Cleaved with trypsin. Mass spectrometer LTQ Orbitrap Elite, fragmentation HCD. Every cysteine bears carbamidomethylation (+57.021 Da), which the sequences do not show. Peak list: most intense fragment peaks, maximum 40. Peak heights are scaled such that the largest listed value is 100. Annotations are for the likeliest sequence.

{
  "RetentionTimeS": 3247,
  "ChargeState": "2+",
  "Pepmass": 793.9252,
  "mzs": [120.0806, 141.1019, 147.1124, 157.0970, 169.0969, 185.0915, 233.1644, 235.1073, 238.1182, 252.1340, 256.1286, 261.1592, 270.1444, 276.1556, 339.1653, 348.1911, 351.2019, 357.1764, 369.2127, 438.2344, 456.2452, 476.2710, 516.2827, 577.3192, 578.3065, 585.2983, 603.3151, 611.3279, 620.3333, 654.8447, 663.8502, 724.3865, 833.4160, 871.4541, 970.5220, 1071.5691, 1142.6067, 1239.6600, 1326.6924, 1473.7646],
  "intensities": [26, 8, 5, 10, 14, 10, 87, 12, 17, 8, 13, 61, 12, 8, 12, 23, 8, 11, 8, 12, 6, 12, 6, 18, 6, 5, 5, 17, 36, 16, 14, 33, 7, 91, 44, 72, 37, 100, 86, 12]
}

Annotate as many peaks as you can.
y(11)+ (1239.66), y(7)+ (871.45), a(2)+ (233.16), y(12)+ (1326.69), y(9)+ (1071.57), b(2)+ (261.16), y(8)+ (970.52), y(10)+ (1142.61), y(11)++ (620.33), y(6)+ (724.39), Imm-F (120.08), b(3)+ (348.19), y(5)+ (577.32), internal SPA-H2O (238.12), y(11)-H2O++ (611.33), y(12)-H2O++ (654.84), internal PA (169.10), y(12)++ (663.85), internal SPA (256.13), internal PAT (270.14), y(4)+ (476.27), y(13)+ (1473.76), internal FS (235.11), internal SPAT (357.18), internal SP (185.09), internal SP-CO (157.10), internal PA-CO (141.10), internal PAT-H2O (252.13), y(2)+ (276.16), internal PATV (369.21), b(5)+ (516.28), y(1)+ (147.11)

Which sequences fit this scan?
IFSPATVFFTSIEK
How sure: firm
Alternatives: none close

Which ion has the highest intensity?
That peak, m/z 1239.6600, is y(11)+: the last 11 residues (PATVFFTSIEK), charge 1+.

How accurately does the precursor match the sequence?
m/z (calc) = 793.9269; error = -2.1 ppm.